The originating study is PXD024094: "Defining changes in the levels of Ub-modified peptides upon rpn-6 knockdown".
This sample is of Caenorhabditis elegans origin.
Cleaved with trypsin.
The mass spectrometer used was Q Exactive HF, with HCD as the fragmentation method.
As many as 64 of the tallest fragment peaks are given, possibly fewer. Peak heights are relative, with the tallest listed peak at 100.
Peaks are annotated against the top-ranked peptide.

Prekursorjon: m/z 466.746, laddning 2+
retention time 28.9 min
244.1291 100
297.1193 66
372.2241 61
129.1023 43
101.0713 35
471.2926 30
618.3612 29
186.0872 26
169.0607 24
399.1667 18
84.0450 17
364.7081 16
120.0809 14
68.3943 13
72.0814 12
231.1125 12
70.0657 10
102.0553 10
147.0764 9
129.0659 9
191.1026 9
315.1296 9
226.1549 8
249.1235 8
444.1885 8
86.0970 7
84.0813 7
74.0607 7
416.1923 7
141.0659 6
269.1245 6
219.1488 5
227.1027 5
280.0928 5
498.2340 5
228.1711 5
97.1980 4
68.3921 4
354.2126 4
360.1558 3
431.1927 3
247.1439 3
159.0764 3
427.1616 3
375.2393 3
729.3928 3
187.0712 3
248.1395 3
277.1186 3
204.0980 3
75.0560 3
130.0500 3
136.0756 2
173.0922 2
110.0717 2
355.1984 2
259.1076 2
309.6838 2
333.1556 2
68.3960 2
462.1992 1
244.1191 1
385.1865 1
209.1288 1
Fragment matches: 147.0764 y_1; 244.1291 y_2; 372.2241 y_3; 471.2926 y_4; 618.3612 y_5; 309.6838 y_5++; 187.0712 b_2; 315.1296 b_3; 462.1992 b_4; 129.0659 y_1-H2O; 130.0500 y_1-NH3; 227.1027 y_2-NH3; 354.2126 y_3-H2O; 355.1984 y_3-NH3; 729.3928 y_6-NH3; 169.0607 b_2-H2O; 297.1193 b_3-H2O; 444.1885 b_4-H2O; 102.0553 a_1; 159.0764 a_2; 186.0872 internal-GQ; 219.1488 internal-FV-CO; 226.1549 internal-KP; 228.1711 internal-VK; 247.1439 internal-FV; 333.1556 internal-GQF; 375.2393 internal-FVK; 70.0657 immonium P; 72.0814 immonium V; 84.0450 immonium E-H2O; 84.0813 immonium K-NH3; 101.0713 immonium Q; 120.0809 immonium F
First choice: EGQFVKPQ
Match confidence: very strong, 99%
Chemical formula: C42H65N11O13 | Cleavages seen: 6 of 7 | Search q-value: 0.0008 | Observed mass: 931.477 Da | Specificity: one end was not made by the enzyme